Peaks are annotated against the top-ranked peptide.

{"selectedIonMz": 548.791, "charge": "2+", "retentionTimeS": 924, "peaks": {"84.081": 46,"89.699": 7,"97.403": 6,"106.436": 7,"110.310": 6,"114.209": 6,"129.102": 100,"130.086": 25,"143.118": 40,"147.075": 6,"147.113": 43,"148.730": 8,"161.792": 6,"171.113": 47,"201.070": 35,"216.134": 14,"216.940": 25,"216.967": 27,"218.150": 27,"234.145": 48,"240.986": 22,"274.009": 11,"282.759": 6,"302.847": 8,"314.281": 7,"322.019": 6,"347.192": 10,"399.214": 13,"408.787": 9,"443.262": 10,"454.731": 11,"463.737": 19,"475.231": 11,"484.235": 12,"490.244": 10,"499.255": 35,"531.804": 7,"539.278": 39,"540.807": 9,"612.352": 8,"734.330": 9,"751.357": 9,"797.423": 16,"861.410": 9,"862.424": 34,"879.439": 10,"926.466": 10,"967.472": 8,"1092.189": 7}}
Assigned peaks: 147.113 y1, 218.150 y2, 347.192 y3, 612.352 y5, 797.423 y7, 399.214 y7++, 926.466 y8, 463.737 y8++, 499.255 y9++, 171.113 b2, 879.439 b8, 129.102 y1-H2O, 130.086 y1-NH3, 454.731 y8-H2O++, 490.244 y9-H2O++, 861.410 b8-H2O, 143.118 a2, 84.081 immonium K-NH3
Peptide call: VAEGQHKEAK
How sure: 99%
Competing matches: none
Chemical formula: C46H77N15O16
Share of listed intensity explained: 53%
Backbone bonds with an ion: 7 of 9
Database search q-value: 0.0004
Protein: Lon protease homolog 2, peroxisomal (Lonp2, Q9DBN5)
Protein positions: 579-588
Taxon: Mus musculus

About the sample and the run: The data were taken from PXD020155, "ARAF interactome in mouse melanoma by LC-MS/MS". Origin (species): Mus musculus. Conditions of this sample: strain: NRAS-mutated mouse melanoma cells; material: cultured melanoma cells; medium: HAM F-12 with 10% fetal bovine serum; extract: anti-ARAF immunoprecipitation, on-bead tryptic digest. Protease: trypsin. The fragmentation method was HCD, and the measurements were made on Q Exactive HF-X.